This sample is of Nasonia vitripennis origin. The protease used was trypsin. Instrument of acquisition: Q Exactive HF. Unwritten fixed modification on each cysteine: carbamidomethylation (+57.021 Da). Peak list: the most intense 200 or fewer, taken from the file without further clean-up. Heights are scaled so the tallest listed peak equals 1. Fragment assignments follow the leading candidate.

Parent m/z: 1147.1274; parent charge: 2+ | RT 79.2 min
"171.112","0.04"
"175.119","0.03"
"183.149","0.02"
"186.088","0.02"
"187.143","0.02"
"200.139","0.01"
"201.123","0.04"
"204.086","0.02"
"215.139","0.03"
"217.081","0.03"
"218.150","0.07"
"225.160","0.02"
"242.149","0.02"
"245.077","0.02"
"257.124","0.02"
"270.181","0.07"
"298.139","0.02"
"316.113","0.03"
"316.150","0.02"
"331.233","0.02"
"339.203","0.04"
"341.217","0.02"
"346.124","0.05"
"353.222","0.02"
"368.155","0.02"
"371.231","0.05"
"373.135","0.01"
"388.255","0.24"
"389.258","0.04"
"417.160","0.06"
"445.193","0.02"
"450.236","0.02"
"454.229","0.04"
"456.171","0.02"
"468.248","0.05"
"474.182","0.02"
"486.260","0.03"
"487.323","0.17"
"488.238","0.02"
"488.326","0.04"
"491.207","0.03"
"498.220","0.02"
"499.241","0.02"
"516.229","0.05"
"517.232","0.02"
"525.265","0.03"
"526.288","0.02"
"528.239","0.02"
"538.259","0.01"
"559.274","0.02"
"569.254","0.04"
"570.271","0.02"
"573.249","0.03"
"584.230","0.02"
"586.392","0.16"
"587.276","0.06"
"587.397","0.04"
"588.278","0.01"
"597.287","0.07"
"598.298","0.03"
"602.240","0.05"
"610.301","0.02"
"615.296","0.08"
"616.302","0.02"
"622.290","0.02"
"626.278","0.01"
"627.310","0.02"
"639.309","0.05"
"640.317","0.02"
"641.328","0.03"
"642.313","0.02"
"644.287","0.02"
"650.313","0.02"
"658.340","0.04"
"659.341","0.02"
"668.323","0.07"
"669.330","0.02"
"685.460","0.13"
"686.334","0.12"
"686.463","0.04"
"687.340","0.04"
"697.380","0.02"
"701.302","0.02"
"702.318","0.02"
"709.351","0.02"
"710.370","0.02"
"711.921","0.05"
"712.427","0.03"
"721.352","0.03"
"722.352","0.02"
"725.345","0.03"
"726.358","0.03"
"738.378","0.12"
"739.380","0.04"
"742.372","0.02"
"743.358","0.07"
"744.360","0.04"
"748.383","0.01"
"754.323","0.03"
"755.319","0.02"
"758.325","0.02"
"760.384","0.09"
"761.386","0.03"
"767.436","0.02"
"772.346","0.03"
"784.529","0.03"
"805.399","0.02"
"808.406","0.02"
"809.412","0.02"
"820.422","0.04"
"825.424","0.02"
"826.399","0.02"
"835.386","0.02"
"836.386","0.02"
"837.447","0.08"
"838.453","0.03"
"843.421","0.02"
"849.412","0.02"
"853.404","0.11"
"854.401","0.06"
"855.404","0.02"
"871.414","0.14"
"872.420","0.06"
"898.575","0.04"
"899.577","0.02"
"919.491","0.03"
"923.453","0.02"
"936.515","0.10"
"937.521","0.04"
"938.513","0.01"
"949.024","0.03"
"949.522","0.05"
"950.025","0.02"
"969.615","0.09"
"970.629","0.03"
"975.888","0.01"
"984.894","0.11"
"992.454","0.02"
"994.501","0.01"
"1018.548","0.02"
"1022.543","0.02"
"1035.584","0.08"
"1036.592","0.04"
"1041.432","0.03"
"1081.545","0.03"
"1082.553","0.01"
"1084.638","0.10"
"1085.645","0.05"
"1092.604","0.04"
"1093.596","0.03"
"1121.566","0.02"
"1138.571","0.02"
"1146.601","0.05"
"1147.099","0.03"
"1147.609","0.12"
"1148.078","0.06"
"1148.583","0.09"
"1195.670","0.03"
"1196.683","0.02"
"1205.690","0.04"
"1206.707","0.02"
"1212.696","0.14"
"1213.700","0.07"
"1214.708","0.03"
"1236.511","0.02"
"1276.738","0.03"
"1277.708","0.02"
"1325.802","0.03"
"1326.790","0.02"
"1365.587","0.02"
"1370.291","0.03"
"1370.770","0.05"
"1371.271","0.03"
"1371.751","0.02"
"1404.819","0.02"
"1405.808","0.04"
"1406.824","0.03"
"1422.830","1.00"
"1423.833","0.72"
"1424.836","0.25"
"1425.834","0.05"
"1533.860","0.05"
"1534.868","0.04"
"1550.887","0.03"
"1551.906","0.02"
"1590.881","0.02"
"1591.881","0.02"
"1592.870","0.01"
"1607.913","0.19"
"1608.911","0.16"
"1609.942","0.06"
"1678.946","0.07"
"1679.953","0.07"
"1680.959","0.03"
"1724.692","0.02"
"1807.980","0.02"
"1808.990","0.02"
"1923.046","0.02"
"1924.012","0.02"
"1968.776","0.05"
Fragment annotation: 1422.830 -> y14, 1423.833 -> y14 13C, 1424.836 -> y14 13C2, 388.255 -> y4, 1607.913 -> y16, 487.323 -> y5, 586.392 -> y6, 1608.911 -> y16 13C, 871.414 -> b9, 1212.696 -> y12, 685.460 -> y7, 686.334 -> b7, 853.404 -> b9-H2O, 1084.638 -> y11, 969.615 -> y10, 615.296 -> b6, 218.150 -> y2, 743.358 -> b8, 1678.946 -> y17, 1213.700 -> y12 13C, 668.323 -> b7-H2O, 270.181 -> b3, 1679.953 -> y17 13C, 597.287 -> b6-H2O, 417.160 -> int. TDEA, 854.401 -> b9-H2O 13C, 872.420 -> b9 13C, 346.124 -> int. TDE, 1085.645 -> y11 13C, 371.231 -> b4, 468.248 -> b5-H2O, 639.309 -> int. PIQDAN, 1533.860 -> y15-NH3, 711.921 -> y14++, 1425.834 -> y14 13C3, 898.575 -> y9, 686.463 -> y7 13C, 454.229 -> int. PIQD, 687.340 -> b7 13C, 171.112 -> b2, 658.340 -> a7, 488.326 -> y5 13C, 339.203 -> int. QPI, 744.360 -> b8 13C, 201.123 -> y2-NH3, 587.397 -> y6 13C, 1405.808 -> y14-NH3, 389.258 -> y4 13C, 1534.868 -> y15-NH3 13C, 486.260 -> b5, 725.345 -> b8-H2O, 525.265 -> int. PIQDA, 1195.670 -> y12-NH3, 712.427 -> y14++ 13C, 1550.887 -> y15, 784.529 -> y8, 1081.545 -> b11, 217.081 -> int. TD, 316.113 -> int. DEA, 1680.959 -> y17 13C2, 1214.708 -> y12 13C2, 1590.881 -> y16-NH3, 1591.881 -> y16-NH3 13C, 640.317 -> int. PIQDAN 13C, 353.222 -> b4-H2O, 899.577 -> y9 13C, 669.330 -> b7-H2O 13C, 616.302 -> b6 13C, 843.421 -> a9, 1196.683 -> y12-NH3 13C, 445.193 -> int. VTDE, 1808.990 -> y18 13C, 257.124 -> int. AGQ, 855.404 -> b9-H2O 13C2, 1807.980 -> y18, 245.077 -> int. DE, 1404.819 -> y14-H2O, 186.088 -> int. GQ, 316.150 -> int. VTD, 341.217 -> int. VGIA, 298.139 -> int. VTD-H2O, 331.233 -> y3, 242.149 -> int. IQ, 767.436 -> y15-NH3++, 659.341 -> a7 13C, 200.139 -> y2-H2O, 373.135 -> int. DEAG, 1082.553 -> b11 13C
Candidate: GLVTDEAGQPIQDANVVVVGIAK
How sure: very strong, 99%
Modifications: none | Calculated monoisotopic mass: 2292.2325 Da | Precursor error: +3.4 ppm | Intensity explained: 65% | Bonds covered: 19 of 22 | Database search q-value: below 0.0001 | Protein match: Peptidase M14 domain-containing protein (A0A7M7QXF9) | Protein positions: 339-361 | Residues the ladder does not order: G1-L2, P10-I11, A22-K23